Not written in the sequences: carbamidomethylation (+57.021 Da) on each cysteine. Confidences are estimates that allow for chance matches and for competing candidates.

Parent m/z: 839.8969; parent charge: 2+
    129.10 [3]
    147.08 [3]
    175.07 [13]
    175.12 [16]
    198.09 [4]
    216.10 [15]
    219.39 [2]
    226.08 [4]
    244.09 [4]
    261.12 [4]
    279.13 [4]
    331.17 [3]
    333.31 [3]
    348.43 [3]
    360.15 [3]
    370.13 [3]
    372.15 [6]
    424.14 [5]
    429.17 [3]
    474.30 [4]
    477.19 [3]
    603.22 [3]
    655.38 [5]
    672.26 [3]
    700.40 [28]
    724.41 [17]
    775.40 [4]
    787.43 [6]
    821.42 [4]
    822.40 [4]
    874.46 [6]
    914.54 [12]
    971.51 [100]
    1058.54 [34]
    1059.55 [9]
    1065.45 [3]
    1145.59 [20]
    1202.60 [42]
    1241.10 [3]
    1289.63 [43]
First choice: SSSQSGSSPSSPESVLR
Reliability: 99%
Could also be: none in contention
Mods: none
Molecular formula: C66H111N21O30
Theoretical neutral mass: 1677.7806 Da
Mass error: -0.8 ppm
Explained intensity: 77%
Backbone bonds with an ion: 11 of 16
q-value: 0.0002
Residues the ladder does not order: S3-Q4, P12-E13, S14-L16
Ions assigned:
y1 +R	175.12
y4 +SVL	474.30
y6 +PE	700.40
y7 +S	787.43
y8 +S	874.46
y9 +P	971.51
y10 +S	1058.54
y11 +S	1145.59
y12 +G	1202.60
y13 +S	1289.63
b2 +SS	175.07
b5 +SQS	477.19
b3-H2O	244.09
b4-H2O	372.15
a2	147.08
int. SQ-H2O	198.09
int. SQ	216.10
int. SQSG	360.15

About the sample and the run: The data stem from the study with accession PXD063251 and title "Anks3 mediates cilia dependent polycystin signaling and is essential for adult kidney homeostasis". Source species: Mus musculus. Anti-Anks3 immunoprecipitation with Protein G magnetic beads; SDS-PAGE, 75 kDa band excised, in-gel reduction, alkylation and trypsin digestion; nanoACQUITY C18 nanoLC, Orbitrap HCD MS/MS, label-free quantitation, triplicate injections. Experimental condition: strain: Pkd1 flox/flox; Pax8rtTA; TetOCre; material: primary kidney cell culture; extract: anti-Anks3 immunoprecipitate, 75 kDa gel band. Digestion of the proteins employed trypsin. The data come from Q Exactive Plus.